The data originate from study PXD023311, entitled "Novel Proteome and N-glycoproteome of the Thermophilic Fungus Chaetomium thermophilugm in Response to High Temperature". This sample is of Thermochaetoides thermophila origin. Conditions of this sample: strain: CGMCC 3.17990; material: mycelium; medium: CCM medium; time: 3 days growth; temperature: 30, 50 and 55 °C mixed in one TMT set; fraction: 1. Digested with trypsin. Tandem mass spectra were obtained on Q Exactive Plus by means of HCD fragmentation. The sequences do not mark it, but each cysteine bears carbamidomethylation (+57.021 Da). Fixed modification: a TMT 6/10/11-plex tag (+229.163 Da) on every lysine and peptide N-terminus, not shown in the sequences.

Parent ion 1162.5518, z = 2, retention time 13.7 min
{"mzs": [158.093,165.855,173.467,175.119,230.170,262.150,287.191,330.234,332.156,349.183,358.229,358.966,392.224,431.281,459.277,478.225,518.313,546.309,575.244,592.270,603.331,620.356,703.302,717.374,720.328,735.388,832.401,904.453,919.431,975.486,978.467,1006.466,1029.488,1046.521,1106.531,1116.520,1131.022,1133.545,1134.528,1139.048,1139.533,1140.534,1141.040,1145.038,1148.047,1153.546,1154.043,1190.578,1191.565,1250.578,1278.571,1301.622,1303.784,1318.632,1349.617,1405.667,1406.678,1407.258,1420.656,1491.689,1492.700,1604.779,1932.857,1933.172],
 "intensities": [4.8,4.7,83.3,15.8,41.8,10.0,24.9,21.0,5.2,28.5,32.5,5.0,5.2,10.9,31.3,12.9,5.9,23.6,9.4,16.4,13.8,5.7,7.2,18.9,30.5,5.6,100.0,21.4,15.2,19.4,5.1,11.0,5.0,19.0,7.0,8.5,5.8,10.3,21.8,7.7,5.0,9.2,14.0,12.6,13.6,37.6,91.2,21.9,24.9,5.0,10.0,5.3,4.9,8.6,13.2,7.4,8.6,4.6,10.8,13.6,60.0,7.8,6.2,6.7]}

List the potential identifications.
GATSGNDSSQGSAAAIQNESSR - 99%

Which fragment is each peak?
175.119 (y1), 262.150 (y2), 349.183 (y3), 478.225 (y4), 592.270 (y5), 720.328 (y6), 904.453 (y8), 975.486 (y9), 1046.521 (y10), 1190.578 (y12), 1318.632 (y13), 1405.667 (y14), 1492.700 (y15), 287.191 (b1), 358.229 (b2), 459.277 (b3), 546.309 (b4), 603.331 (b5), 717.374 (b6), 832.401 (b7), 919.431 (b8), 1006.466 (b9), 1134.528 (b10), 1278.571 (b12), 1349.617 (b13), 1420.656 (b14), 1491.689 (b15), 1604.779 (b16), 158.093 (y1-NH3), 332.156 (y3-NH3), 575.244 (y5-NH3), 703.302 (y6-NH3), 1029.488 (y10-NH3), 1116.520 (b10-H2O), 330.234 (a2), 431.281 (a3), 518.313 (a4), 978.467 (a9), 1106.531 (a10), 1250.578 (a12), 1153.546 (precursor-H2O^2), 1154.043 (precursor-NH3^2), 230.170 (tag ion), 1406.678 (y14 isotope)